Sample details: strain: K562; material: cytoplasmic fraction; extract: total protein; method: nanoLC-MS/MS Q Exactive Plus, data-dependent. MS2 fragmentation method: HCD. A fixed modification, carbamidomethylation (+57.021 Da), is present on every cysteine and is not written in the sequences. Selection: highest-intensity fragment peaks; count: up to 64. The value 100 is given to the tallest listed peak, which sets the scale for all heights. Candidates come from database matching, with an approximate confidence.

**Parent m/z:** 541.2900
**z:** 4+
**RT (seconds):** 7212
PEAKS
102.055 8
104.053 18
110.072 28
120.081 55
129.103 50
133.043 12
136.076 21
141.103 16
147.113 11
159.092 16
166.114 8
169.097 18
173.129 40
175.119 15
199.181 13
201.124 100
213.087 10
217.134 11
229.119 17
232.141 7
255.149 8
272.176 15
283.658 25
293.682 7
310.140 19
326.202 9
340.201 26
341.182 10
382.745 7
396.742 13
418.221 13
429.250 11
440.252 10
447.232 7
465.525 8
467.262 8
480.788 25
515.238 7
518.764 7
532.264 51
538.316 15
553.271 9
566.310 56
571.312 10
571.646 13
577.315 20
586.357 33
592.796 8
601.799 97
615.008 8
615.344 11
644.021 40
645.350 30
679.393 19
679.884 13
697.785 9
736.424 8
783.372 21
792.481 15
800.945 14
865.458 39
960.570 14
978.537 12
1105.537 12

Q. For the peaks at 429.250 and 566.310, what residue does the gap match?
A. The two peaks differ by 137.060; this matches histidine (H), residue mass 137.059.

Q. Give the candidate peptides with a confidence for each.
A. PFIAHILPAPPDCFPDKVK (99%)

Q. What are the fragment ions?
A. 110.072 = imm. H | 120.081 = imm. F | 129.103 = y1-18 | 133.043 = imm. C(cam) | 147.113 = y1 | 217.134 = a2 | 283.658 = b5(2+) | 293.682 = y5(2+) | 310.140 = int PPD | 340.201 = b6(2+) | 341.182 = int PDK | 396.742 = b7(2+) | 429.250 = b4 | 440.252 = int PDKV | 447.232 = y7(2+) | 480.788 = b9(2+) | 538.316 = a5 | 553.271 = y9(2+) | 566.310 = b5 | 586.357 = y5 | 592.796 = y10-18(2+) | 601.799 = y10(2+) | 679.393 = b6 | 792.481 = b7 | 960.570 = b9 | 1105.537 = y9

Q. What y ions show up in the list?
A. y1, y5, y7, y9 and y10.

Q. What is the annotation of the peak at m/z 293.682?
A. m/z 293.682, ion y5(2+), the last 5 residues (PDKVK), charge 2+.

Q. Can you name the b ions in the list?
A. b4, b5, b6, b7 and b9.

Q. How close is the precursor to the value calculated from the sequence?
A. A theoretical m/z of 541.2921 puts the error at -3.9 ppm.